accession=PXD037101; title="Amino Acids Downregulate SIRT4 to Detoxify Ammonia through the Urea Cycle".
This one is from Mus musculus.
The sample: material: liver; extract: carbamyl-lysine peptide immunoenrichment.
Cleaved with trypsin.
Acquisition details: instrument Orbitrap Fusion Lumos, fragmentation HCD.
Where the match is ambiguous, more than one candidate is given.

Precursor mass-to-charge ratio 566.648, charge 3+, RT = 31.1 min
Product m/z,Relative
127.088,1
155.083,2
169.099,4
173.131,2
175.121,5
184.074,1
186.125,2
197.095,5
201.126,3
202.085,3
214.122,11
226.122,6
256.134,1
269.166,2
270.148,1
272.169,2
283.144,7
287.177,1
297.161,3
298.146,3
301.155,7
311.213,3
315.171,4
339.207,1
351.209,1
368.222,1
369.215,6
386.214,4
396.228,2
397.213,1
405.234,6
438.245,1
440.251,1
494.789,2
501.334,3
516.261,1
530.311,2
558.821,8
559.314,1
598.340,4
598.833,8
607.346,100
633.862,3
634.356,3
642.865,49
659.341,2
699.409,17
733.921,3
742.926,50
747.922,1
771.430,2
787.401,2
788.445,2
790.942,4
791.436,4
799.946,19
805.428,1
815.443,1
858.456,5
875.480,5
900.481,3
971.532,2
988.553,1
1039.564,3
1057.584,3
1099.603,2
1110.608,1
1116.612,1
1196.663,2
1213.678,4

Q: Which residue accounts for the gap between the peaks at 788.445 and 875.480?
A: With a residue mass of 87.032, serine (S) matches the gap of 87.035.

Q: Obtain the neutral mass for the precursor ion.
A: From (m/z − 1.00728) × 3 we get 1696.922 Da.

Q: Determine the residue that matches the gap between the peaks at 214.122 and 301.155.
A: The spacing of 87.033 matches serine (S), whose residue mass is 87.032.

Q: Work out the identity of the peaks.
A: 175.121 is y1; 501.334 is y4; 788.445 is y7; 875.480 is y8; 438.245 is y8++; 494.789 is y9++; 530.311 is y10++; 558.821 is y11++; 1213.678 is y12; 607.346 is y12++; 642.865 is y13++; 699.409 is y14++; 742.926 is y15++; 799.946 is y16++; 214.122 is b2; 301.155 is b3; 771.430 is y7-NH3; 386.214 is y7-NH3++; 858.456 is y8-NH3; 971.532 is y9-NH3; 1099.603 is y11-NH3; 1196.663 is y12-NH3; 598.340 is y12-H2O++; 598.833 is y12-NH3++; 633.862 is y13-H2O++; 634.356 is y13-NH3++; 733.921 is y15-H2O++; 790.942 is y16-H2O++; 791.436 is y16-NH3++; 197.095 is b2-NH3; 283.144 is b3-H2O; 396.228 is b4-H2O; 397.213 is b4-NH3; 186.125 is a2; 127.088 is int PG-CO; 155.083 is int PG; 169.099 is int AP; 173.131 is int SL-CO; 184.074 is int NS-H2O; 201.126 is int SL; 202.085 is int NS; 226.122 is int APG; 297.161 is int APGA; 315.171 is int NSL; 339.207 is int LAPG

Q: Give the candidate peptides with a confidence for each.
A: VNSLAPGAISGTEGLRR (confidence 99%)